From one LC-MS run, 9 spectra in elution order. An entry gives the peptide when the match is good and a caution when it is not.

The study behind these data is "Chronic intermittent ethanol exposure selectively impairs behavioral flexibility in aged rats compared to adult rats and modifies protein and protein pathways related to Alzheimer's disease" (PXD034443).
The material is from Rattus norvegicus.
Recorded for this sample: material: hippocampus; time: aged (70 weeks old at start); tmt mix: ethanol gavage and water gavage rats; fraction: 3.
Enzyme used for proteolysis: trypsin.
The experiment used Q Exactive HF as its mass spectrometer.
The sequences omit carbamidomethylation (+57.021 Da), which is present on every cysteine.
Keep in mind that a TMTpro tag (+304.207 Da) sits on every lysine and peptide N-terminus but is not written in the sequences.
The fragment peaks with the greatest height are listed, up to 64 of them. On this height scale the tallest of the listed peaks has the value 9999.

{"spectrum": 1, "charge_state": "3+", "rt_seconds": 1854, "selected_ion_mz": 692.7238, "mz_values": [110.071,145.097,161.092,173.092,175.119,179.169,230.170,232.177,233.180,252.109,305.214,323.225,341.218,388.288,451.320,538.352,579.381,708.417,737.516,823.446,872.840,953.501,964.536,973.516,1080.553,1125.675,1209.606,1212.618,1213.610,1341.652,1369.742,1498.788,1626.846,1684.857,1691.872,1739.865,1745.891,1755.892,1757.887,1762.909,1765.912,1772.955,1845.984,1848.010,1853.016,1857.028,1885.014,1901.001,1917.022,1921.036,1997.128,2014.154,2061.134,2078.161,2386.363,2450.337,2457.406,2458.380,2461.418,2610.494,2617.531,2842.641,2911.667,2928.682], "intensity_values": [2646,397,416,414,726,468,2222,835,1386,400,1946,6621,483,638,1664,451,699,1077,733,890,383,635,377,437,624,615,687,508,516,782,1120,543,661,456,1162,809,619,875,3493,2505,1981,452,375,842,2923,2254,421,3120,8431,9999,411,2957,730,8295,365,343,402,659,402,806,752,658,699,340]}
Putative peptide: KQMQEDEQK
Probability correct: 0.90
Monoisotopic mass: 2075.1503 Da
Source protein: Paralemmin-1 (Palm, Q920Q0)
Residues: 72-80
Residues the ladder does not order: Q2-M3, Q4-E5
Fragment assignments:
305.214	intact tag
451.320	y1
579.381	y2
708.417	y3
737.516	b1
823.446	y4
1080.553	y6

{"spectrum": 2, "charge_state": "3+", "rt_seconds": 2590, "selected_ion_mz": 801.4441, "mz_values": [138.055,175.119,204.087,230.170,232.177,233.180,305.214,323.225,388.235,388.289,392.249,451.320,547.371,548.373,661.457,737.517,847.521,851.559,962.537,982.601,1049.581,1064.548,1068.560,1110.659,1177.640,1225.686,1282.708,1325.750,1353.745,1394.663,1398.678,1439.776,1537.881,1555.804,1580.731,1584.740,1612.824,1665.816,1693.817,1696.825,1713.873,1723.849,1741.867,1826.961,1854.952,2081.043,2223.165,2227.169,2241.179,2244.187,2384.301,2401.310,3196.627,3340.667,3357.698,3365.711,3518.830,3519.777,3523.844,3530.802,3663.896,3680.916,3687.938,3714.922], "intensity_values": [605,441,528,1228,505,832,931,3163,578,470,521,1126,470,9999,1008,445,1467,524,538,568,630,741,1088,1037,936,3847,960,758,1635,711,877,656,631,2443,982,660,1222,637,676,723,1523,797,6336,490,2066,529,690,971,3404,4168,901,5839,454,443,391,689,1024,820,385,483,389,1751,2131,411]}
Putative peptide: KNMQDGASDGEIPK
Probability correct: 0.99
Monoisotopic mass: 2401.3093 Da
Source protein: Katanin p60 ATPase-containing subunit A-like 1 (Katnal1, Q5XIK7)
Residues: 165-178
Residues the ladder does not order: S8-D9
Fragment assignments:
305.214	intact tag
451.320	y1
548.373	y2
661.457	y3
737.517	b1
847.521	y5
851.559	b2
982.601	b3
1049.581	y7
1110.659	b4
1177.640	y9
1225.686	b5
1282.708	b6
1325.750	a7
1353.745	b7
1555.804	b9
1612.824	b10
1665.816	y13
1713.873	a11
1723.849	b11-H2O
1741.867	b11
1826.961	a12
1854.952	b12

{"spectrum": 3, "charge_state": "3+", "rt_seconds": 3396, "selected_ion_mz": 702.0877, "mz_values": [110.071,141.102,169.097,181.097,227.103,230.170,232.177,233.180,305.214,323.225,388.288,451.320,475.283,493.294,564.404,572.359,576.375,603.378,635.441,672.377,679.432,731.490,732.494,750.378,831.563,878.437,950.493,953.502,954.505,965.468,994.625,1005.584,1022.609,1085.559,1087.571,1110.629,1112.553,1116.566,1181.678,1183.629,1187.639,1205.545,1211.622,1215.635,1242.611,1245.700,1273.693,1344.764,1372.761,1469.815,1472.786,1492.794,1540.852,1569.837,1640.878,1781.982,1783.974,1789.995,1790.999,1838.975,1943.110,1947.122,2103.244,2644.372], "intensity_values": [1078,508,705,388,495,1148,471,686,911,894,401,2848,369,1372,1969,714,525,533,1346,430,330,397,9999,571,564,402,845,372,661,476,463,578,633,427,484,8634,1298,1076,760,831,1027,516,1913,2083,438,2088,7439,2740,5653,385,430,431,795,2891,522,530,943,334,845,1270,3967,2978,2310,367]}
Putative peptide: KEEDYVPALK
Probability correct: 0.99
Monoisotopic mass: 2103.2397 Da
Residues the ladder does not order: K1-D4
Fragment assignments:
141.102	int PA-CO
169.097	int PA
305.214	intact tag
451.320	y1
564.404	y2
635.441	y3
732.494	y4
831.563	y5
994.625	y6
1110.629	b4
1245.700	a5
1273.693	b5
1344.764	a6
1372.761	b6
1469.815	b7
1540.852	b8

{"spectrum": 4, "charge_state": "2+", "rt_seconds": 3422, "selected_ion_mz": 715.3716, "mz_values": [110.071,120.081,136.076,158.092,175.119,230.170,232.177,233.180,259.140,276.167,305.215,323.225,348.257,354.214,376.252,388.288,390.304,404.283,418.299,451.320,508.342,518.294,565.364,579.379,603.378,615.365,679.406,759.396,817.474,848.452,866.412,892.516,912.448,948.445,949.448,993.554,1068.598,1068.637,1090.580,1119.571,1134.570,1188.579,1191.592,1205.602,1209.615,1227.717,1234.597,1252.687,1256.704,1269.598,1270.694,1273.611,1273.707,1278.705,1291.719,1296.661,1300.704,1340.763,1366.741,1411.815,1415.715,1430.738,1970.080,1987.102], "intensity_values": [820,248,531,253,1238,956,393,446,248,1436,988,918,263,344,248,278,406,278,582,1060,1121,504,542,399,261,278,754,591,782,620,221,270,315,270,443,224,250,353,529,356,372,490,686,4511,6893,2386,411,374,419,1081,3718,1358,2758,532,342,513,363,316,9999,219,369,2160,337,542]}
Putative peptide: LMM[+15.9949]SELETR
Probability correct: 0.50
Also possible: LM[+15.9949]MSELETR (0.40)
Source protein: Adenylate kinase 4, mitochondrial (Ak4, Q9WUS0)
Residues: 72-80
Fragment assignments for the leading candidate:
158.092	y1-NH3
175.119	y1
259.140	y2-NH3
276.167	y2
305.215	intact tag
390.304	a1
418.299	b1
518.294	y4
848.452	b5-CH4SO
912.448	b5
948.445	y8-CH4SO
1090.580	b7-CH4SO

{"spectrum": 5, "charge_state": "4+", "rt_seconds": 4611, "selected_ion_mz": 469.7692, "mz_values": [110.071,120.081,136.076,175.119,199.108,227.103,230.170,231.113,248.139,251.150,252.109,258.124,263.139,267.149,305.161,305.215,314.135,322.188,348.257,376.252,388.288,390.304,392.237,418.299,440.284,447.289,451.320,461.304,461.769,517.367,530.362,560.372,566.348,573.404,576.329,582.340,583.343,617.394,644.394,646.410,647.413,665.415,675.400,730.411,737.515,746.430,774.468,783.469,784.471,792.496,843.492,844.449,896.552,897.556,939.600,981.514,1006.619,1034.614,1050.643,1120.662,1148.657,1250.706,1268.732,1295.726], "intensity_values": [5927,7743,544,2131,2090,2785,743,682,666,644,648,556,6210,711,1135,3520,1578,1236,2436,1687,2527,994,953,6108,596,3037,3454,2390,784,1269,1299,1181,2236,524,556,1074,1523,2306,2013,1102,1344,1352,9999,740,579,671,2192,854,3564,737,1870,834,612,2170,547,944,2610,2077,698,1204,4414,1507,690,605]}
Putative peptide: LVEHLHNFIFFR
Probability correct: 0.99
Monoisotopic mass: 1875.0480 Da
Source protein: ATP-binding cassette sub-family D member 3 (Abcd3, P16970)
Residues: 299-310
Residues the ladder does not order: H6-F8, I9-F10
Fragment assignments:
110.071	imm. H
120.081	imm. F
175.119	y1
305.161	y2-NH3
305.215	intact tag
322.188	y2
390.304	a1
392.237	b4^2+
418.299	b1
517.367	b2
582.340	y4
646.410	b3
783.469	b4
896.552	b5

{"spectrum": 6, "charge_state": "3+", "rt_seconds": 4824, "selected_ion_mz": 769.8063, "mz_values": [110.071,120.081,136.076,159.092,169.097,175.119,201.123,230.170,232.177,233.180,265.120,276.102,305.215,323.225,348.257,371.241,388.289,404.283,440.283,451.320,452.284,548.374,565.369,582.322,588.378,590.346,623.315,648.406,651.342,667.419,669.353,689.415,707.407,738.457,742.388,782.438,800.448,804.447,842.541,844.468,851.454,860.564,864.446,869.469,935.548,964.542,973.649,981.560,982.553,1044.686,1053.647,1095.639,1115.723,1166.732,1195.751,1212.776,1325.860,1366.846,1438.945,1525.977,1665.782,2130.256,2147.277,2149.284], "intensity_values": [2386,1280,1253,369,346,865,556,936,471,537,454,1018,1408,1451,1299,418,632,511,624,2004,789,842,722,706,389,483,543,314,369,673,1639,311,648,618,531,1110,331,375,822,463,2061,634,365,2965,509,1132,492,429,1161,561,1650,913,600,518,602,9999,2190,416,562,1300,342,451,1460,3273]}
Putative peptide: YNSLSILPAALGKPVR
Probability correct: 0.99
Monoisotopic mass: 2306.3971 Da
Source protein: Prostamide/prostaglandin F synthase (Prxl2b, D3ZVR7)
Residues: 108-123
Residues the ladder does not order: Y1-N2, G12-K13, P14-V15
Fragment assignments:
136.076	imm. Y
169.097	int PA
175.119	y1
201.123	int SL
305.215	intact tag
371.241	y3
440.283	a1
582.322	b2
651.342	b3-H2O
669.353	b3
782.438	b4
842.541	int PAALGK
851.454	b5-H2O
860.564	y5
869.469	b5
964.542	b6-H2O
973.649	y6
982.553	b6
1044.686	y7
1095.639	b7
1115.723	y8
1195.751	y9-NH3
1212.776	y9
1325.860	y10
1438.945	y11
1525.977	y12

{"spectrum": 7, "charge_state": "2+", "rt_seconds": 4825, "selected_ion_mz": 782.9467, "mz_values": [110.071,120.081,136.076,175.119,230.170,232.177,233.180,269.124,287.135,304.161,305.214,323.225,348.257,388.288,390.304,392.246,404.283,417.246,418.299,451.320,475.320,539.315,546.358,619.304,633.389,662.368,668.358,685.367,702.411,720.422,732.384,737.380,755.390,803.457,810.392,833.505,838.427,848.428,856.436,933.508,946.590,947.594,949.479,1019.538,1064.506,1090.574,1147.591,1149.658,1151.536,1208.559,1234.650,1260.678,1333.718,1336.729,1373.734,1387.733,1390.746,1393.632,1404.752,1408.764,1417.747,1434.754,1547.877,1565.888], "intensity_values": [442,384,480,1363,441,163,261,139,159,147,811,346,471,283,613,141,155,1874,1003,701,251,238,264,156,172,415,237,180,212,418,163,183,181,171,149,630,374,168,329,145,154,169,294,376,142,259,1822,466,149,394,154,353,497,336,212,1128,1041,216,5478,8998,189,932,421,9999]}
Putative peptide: IGASSLLSDIER
Probability correct: 0.99
Monoisotopic mass: 1563.8793 Da
Residues the ladder does not order: S8-D9
Fragment assignments:
175.119	y1
287.135	y2-NH3
304.161	y2
305.214	intact tag
390.304	a1
417.246	y3
418.299	b1
475.320	b2
546.358	b3
619.304	y5
633.389	b4
702.411	b5-H2O
720.422	b5
732.384	y6
833.505	b6
946.590	b7
947.594	b7 13C
1019.538	y9
1090.574	y10
1147.591	y11

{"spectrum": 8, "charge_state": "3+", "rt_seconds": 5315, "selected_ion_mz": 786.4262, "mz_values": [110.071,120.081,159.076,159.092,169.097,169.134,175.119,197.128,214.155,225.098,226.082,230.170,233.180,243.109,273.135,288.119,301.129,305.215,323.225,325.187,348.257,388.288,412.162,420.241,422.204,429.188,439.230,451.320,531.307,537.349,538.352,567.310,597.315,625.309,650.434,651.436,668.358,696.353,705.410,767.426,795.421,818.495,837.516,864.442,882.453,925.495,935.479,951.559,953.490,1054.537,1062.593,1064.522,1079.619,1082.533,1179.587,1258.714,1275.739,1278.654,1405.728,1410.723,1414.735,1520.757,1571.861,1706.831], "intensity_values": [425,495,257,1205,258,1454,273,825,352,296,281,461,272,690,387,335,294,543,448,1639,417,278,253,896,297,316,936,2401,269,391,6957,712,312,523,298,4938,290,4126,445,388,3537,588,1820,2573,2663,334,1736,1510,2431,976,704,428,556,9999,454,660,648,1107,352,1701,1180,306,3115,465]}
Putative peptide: DFEVSAEPVQNWLSK
Probability correct: 0.99
Monoisotopic mass: 2356.2560 Da
Source protein: Spectrin repeat containing nuclear envelope protein 1 (Syne1, A0ABK0LEP2)
Residues: 3165-3179
Residues the ladder does not order: none
Fragment assignments:
120.081	imm. F
159.076	int SA
159.092	imm. W
169.134	int PV-CO
197.128	int PV
243.109	int QN
273.135	int NW-CO
288.119	int SAE
301.129	int NW
305.215	intact tag
325.187	int PVQ
420.241	b1
429.188	int QNW
439.230	int PVQN
451.320	y1
531.307	y6-H2O^2+
538.352	y2
567.310	b2
625.309	int PVQNW
651.436	y3
668.358	a3
696.353	b3
767.426	a4
795.421	b4
837.516	y4
864.442	b5-H2O
882.453	b5
925.495	a6
935.479	b6-H2O
951.559	y5
953.490	b6
1054.537	a7
1062.593	y6-NH3
1064.522	b7-H2O
1079.619	y6
1082.533	b7
1179.587	b8
1258.714	y8-NH3
1275.739	y8
1278.654	b9
1520.757	b11
1706.831	b12

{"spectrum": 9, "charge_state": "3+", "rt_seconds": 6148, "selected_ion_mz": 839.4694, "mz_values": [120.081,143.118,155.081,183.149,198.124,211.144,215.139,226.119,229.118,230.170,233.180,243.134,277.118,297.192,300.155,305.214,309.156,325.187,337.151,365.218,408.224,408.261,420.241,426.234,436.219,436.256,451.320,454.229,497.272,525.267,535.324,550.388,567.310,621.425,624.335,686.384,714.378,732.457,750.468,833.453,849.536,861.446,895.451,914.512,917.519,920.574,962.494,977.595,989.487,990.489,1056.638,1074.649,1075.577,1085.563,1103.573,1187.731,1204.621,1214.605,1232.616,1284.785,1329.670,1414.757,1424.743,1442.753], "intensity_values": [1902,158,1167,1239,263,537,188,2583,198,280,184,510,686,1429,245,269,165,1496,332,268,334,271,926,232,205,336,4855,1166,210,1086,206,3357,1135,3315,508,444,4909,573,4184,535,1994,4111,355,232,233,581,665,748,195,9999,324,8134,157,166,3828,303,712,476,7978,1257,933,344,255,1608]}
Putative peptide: DFFFELEPLPGAVEAVK
Probability correct: 0.99
Monoisotopic mass: 2515.3860 Da
Residues the ladder does not order: none
Fragment assignments:
120.081	imm. F
155.081	int PG
183.149	int PL-CO
211.144	int PL
215.139	int EL-CO
226.119	int PGA
229.118	int VE
243.134	int EL
277.118	int FE
300.155	int AVE
305.214	intact tag
325.187	int PGAV
365.218	int PLPG
420.241	b1
436.256	int PLPGA
451.320	y1
454.229	int PGAVE
525.267	int PGAVEA
535.324	int PLPGAV
550.388	y2
567.310	b2
621.425	y3
686.384	a3
714.378	b3
732.457	y4-H2O
750.468	y4
833.453	a4
849.536	y5
861.446	b4
920.574	y6
962.494	a5
977.595	y7
990.489	b5
1056.638	y8-H2O
1074.649	y8
1075.577	a6
1085.563	b6-H2O
1103.573	b6
1187.731	y9
1204.621	a7
1214.605	b7-H2O
1232.616	b7
1284.785	y10
1329.670	b8
1414.757	a9
1424.743	b9-H2O
1442.753	b9